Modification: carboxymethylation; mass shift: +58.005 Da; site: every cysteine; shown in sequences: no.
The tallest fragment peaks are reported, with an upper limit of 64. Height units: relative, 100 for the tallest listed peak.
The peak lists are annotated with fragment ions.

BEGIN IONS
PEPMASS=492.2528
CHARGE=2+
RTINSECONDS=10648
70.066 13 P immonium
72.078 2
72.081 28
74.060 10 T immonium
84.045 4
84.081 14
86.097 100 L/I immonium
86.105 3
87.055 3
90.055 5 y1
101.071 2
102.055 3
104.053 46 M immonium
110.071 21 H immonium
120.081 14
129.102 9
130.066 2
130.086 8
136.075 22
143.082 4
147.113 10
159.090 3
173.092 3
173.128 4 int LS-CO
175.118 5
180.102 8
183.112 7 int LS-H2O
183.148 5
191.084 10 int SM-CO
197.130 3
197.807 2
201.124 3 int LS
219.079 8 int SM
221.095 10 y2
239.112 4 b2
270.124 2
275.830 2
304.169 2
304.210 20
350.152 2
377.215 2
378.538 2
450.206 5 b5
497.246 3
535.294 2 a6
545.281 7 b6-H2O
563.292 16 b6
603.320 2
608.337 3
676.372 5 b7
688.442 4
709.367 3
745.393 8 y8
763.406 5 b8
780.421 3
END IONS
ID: HTGPGILSMA (fairly confident, 95%)
Mods: none
Error: +0.5 ppm
Explained intensity: 58%
Observed mass: 982.491 Da

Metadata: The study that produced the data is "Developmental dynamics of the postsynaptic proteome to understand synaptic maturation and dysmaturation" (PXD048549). Species listed for the study: Callithrix jacchus and Mus musculus. Conditions of this sample: health: normal; time: adult; extract: postsynaptic density fraction. The digestion used trypsin. Precursors were fragmented using HCD; instrument: Q Exactive HF-X.